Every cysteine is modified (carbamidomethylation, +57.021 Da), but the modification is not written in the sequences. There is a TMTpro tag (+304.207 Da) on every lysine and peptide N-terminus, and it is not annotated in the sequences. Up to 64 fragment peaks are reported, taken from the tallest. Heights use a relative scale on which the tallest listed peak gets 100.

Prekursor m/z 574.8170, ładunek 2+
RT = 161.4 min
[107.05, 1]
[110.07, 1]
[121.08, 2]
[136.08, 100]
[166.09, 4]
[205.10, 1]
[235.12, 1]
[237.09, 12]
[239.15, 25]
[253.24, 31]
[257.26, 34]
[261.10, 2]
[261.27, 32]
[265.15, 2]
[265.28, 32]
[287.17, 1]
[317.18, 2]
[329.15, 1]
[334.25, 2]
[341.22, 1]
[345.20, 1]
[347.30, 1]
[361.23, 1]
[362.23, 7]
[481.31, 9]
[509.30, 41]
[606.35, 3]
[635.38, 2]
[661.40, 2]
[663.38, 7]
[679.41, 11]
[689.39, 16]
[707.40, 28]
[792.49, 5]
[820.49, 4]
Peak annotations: {"y_1": 166.09, "y_2": 329.15, "b_1": 362.23, "b_2": 509.30, "b_3": 606.35, "b_4": 707.40, "b_5": 820.49, "b_4-18": 689.39, "a_2": 481.31, "a_4": 679.41, "a_5": 792.49, "Imm-Y": 136.08}
Interpretation: GFPTIYF
Assignment confidence: confident, 99%
Calculated mass: 1147.6238 Da
Bonds covered: 6 of 6
Cleavage: one end was not made by the enzyme

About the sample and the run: Organism: Cricetulus griseus. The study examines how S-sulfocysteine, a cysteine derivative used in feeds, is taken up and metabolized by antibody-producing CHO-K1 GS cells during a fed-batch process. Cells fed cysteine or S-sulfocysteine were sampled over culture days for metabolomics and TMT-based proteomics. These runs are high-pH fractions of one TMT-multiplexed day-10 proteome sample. Experimental condition: run type: fraction series; strain: CHO-K1 GS; material: cells; extract: tryptic peptides, high pH reversed-phase fraction; fraction: fraction 4. The digestion used trypsin. These spectra were measured on timsTOF Pro.